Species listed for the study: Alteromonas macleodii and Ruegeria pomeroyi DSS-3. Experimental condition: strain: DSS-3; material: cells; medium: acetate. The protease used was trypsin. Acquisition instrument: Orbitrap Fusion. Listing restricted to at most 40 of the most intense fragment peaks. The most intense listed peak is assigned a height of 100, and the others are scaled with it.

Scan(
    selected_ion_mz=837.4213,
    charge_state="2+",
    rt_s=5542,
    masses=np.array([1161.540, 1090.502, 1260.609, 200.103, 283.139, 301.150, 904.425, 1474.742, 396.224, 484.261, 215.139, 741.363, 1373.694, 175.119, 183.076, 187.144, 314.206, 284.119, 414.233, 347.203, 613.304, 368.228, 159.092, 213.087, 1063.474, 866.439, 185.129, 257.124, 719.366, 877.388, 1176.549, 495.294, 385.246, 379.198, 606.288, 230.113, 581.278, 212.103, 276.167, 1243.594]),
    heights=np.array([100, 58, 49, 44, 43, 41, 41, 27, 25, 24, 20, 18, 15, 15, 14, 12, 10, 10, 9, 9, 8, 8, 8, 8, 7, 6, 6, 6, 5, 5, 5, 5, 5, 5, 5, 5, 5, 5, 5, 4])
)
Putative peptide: AQTLVAWYQEHATR, probability 99%
Formula: C75H112N22O22; Intensity explained: 89%; Bond coverage: 12 of 13; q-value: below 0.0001; Protein: Thiol:disulfide interchange protein, DsbA family (SPO3446, Q5LMW6); Residues: 175-188; Neutral mass: 1672.828 Da
What each peak is: 159.092 immonium W | 175.119 y1 | 183.076 b2-NH3 | 187.144 internal TL-CO | 200.103 b2 | 212.103 internal QT-H2O | 215.139 internal TL | 230.113 internal QT | 276.167 y2 | 283.139 b3-H2O | 301.150 b3 | 314.206 internal TLV | 347.203 y3 | 385.246 internal TLVA | 396.224 b4-H2O | 414.233 b4 | 484.261 y4 | 495.294 b5-H2O | 581.278 y9++ | 613.304 y5 | 741.363 y6 | 904.425 y7 | 1090.502 y8 | 1161.540 y9 | 1243.594 y10-NH3 | 1260.609 y10 | 1373.694 y11 | 1474.742 y12